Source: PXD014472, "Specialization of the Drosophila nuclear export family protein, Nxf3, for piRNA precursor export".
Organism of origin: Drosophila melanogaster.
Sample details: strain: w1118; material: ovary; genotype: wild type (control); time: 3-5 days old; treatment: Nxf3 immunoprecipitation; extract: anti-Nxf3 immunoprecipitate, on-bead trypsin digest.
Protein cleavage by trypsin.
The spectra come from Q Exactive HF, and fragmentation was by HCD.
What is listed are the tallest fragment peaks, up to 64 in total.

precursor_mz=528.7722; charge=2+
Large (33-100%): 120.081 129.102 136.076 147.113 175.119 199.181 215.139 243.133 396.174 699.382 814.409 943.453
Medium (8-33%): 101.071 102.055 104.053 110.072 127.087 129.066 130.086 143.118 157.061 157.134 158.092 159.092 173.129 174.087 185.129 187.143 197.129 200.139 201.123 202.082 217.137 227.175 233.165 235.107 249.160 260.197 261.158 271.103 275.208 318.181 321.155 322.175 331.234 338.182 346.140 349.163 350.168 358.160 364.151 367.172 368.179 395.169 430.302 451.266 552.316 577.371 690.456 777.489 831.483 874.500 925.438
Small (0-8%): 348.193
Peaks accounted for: 175.119 = y1+, 338.182 = y2+, 451.266 = y3+, 552.316 = y4+, 699.382 = y5+, 814.409 = y6+, 943.453 = y7+, 243.133 = b2+, 358.160 = b3+, 158.092 = y1-NH3+, 321.155 = y2-NH3+, 925.438 = y7-H2O+, 215.139 = a2+, 346.140 = internal-DFT-H2O, 364.151 = internal-DFT, 102.055 = E immonium, 120.081 = F immonium, 136.076 = Y immonium
Proposed peptide: IEDFTLYR
Certainty: confident, 99%
Chemical formula: C49H73N11O15; Precursor mass error: +1.0 ppm; Residues whose order the peaks leave open: none